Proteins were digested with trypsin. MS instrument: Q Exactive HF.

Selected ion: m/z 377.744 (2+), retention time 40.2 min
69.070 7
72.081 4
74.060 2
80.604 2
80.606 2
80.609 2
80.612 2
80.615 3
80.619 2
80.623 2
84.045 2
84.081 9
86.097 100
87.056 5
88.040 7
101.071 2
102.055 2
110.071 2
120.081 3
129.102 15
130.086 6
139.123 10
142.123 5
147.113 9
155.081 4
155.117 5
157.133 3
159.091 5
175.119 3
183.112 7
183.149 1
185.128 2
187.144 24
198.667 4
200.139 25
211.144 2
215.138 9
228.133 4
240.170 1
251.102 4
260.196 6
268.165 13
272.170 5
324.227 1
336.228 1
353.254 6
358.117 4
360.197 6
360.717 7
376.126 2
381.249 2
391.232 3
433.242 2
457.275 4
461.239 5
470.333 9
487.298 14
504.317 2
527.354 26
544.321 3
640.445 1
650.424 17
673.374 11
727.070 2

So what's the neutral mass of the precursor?
Neutral mass: 753.473 Da; formula: (m/z − 1.00728) × 2.

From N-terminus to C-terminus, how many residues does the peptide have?
7 residues in total.

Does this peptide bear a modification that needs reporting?
None to report.

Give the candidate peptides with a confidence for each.
NLGPLIK (0.95)

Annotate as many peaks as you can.
86.097  imm L/I
527.354  y5
200.139  a2
129.102  y1-H2O
268.165  LGP internal
147.113  y1
470.333  y4
84.081  imm K-NH3
260.196  y2
130.086  y1-NH3
87.056  a1
228.133  b2
155.081  GP internal
211.144  PL internal
381.249  LGPL internal
183.149  PL-CO internal
324.227  PLI internal

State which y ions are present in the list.
y1, y2, y4 and y5.